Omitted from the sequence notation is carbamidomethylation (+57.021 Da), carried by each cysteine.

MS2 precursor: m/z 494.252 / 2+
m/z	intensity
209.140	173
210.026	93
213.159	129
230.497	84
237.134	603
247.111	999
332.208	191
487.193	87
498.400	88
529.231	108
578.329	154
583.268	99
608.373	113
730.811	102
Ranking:
1. HVLVEYPM (confidence 0.70)
Observed mass: 986.489 Da
Fragment annotation:
209.140 a2
213.159 internal VL
237.134 b2
247.111 y2
332.208 b3-H2O
578.329 b5

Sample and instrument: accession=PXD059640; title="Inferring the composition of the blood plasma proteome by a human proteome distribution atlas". Sample origin: Homo sapiens. Digestion protease: trypsin. Instrument: Q Exactive (fragmentation by HCD).